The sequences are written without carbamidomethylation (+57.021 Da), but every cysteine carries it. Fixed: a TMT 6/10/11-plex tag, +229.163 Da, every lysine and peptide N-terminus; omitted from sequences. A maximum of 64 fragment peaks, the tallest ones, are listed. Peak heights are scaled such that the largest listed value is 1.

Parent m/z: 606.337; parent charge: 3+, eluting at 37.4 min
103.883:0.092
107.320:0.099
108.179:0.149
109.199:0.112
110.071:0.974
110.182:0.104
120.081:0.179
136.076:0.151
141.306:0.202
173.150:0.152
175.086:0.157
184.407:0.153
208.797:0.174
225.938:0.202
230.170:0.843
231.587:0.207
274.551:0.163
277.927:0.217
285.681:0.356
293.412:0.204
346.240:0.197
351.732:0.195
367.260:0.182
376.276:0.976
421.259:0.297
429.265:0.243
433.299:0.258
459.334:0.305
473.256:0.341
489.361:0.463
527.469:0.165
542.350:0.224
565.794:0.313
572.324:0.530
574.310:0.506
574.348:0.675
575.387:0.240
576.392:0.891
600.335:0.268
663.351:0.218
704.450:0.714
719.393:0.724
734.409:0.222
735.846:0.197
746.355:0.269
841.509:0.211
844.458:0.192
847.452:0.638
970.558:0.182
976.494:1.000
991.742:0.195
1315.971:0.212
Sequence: ENVFQEHQSLK (confidence 0.99)
Protein match: SH3 domain-containing protein (CTTN, A0ABI8AHJ4)
Location: 60-70
Taxon: Felis catus
Matched peaks: {"imm. H": 110.071, "imm. F": 120.081, "tag ion": 230.170, "y(1)": 376.276, "y(5)^2": 421.259, "b(2)": 473.256, "y(2)": 489.361, "b(3)": 572.324, "y(3)": 576.392, "prec-H2O^3": 600.335, "y(4)": 704.450, "b(4)": 719.393, "y(5)": 841.509, "b(5)": 847.452, "y(6)": 970.558, "b(6)": 976.494}

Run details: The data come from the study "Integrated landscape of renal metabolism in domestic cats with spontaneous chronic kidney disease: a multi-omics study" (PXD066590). The biological material was derived from Felis catus. Conditions of this sample: material: kidney medulla. Peptides were generated by digestion with trypsin. Data were collected on Orbitrap Fusion Lumos.